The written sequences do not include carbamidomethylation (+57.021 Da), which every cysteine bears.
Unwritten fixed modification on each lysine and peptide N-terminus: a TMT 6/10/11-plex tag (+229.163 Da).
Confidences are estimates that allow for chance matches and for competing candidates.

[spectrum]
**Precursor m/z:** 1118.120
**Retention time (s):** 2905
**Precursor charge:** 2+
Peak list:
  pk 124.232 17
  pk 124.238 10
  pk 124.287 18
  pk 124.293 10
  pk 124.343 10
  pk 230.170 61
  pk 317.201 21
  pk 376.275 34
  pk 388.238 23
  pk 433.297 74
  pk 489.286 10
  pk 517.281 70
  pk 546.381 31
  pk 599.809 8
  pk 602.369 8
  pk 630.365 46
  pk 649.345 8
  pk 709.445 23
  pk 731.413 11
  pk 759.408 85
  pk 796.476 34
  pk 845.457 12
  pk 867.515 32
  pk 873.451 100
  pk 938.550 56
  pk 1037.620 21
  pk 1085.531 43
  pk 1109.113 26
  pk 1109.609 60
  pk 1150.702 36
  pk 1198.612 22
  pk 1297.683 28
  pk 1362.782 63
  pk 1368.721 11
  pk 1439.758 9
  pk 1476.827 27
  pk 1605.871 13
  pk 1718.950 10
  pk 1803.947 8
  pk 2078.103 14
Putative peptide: SAELENPDLVAASYLGK
ID confidence: high
Monoisotopic mass: 2234.2200 Da | Cleavages seen: 15 of 16 | Measured neutral mass: 2234.225 Da | Order not shown by the fragments: P7-D8
Labelled peaks: [(376.275, "y(1)"), (433.297, "y(2)"), (546.381, "y(3)"), (709.445, "y(4)"), (796.476, "y(5)"), (867.515, "y(6)"), (938.550, "y(7)"), (1037.620, "y(8)"), (1150.702, "y(9)"), (1362.782, "y(11)"), (1476.827, "y(12)"), (1605.871, "y(13)"), (1718.950, "y(14)"), (317.201, "b(1)"), (388.238, "b(2)"), (517.281, "b(3)"), (630.365, "b(4)"), (759.408, "b(5)"), (873.451, "b(6)"), (1085.531, "b(8)"), (1198.612, "b(9)"), (1297.683, "b(10)"), (1368.721, "b(11)"), (1439.758, "b(12)"), (489.286, "a(3)"), (602.369, "a(4)"), (731.413, "a(5)"), (845.457, "a(6)"), (1109.113, "prec-18^2"), (1109.609, "prec-17^2"), (230.170, "intact tag")]

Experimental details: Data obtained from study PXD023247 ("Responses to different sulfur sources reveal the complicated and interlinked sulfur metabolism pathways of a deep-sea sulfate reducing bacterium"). Origin (species): Oceanidesulfovibrio marinus. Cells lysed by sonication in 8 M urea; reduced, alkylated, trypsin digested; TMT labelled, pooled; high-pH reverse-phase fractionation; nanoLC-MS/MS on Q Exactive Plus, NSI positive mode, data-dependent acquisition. Recorded for this sample: run type: fraction series; strain: CS1; material: cells. Proteolysis: trypsin. Instrument: Q Exactive Plus; fragmentation: HCD.